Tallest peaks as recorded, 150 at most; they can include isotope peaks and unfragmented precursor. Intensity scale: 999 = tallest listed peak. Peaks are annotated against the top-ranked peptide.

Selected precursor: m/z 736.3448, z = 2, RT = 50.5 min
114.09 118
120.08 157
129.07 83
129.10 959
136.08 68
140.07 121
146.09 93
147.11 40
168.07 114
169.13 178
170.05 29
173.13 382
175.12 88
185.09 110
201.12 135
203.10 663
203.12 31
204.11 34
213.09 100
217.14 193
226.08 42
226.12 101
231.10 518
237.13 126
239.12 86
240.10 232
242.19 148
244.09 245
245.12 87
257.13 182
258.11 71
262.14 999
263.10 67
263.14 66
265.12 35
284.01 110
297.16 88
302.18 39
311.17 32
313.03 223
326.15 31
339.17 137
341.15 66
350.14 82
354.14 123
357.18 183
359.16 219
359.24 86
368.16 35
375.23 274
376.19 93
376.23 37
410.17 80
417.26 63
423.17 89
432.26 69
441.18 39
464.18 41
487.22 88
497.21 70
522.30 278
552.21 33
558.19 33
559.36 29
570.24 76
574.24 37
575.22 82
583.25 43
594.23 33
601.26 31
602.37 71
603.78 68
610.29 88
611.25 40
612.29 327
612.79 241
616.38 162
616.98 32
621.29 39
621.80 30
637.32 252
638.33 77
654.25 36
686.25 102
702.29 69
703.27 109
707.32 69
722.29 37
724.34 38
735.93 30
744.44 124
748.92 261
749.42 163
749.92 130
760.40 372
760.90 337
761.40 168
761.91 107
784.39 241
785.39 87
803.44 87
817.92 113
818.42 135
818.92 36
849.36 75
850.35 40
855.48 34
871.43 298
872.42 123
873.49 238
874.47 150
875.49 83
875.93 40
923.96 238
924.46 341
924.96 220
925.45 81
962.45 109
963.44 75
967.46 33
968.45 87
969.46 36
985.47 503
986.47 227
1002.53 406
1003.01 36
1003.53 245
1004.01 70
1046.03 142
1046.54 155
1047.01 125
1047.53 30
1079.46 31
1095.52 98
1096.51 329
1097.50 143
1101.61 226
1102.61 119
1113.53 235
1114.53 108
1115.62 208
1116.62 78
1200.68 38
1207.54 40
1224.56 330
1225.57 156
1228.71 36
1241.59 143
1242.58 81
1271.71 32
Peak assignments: y2 262.14, a2 203.10, b2 231.10, y8 985.47, y10-NH3 1224.56, y9-NH3 1096.51, y10-H2O(2+) 612.29, y7 871.43, y4 522.30, y3 375.23, y5 637.32, y10-H2O(2+) 13C 612.79, y6 784.39, y9 1113.53, b3 359.16, imm(F) 120.08, y10-NH3 13C 1225.57, y10 1241.59, y9 13C 1114.53, b2-H2O 213.09, y9-H2O 1095.52, DFL internal 376.19, b4 487.22, y6 13C 785.39, y2-NH3 245.12, y8-NH3 968.45, SFD internal 350.14, y10 13C 1242.58, FDF internal 410.17, y5 13C 638.33, SFDF internal 497.21, y2 13C 263.14, b3-H2O 341.15, b5-H2O 583.25, NSFD internal 464.18, y10(2+) 621.29, y3 13C 376.23, y8-NH3 13C 969.46, a2 13C 204.11, y8-H2O 967.46, b9-H2O 1079.46, b5 601.26
Proposed sequence: TEQQNSFDFLKD
Probability correct: 99%
Modifications: none; Calculated mass: 1470.6627 Da; Mass error: +8.4 ppm; Share of listed intensity explained: 37%; Cleavages seen: 9 of 11; From protein: E3 ubiquitin-protein ligase TRIM69 (TRIM69, Q86WT6); Residues: 261-272; Order not fixed by the main ion series: T1-E2, K11-D12

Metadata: The sample analysed here came from Homo sapiens. The experiment used HCD for fragmentation.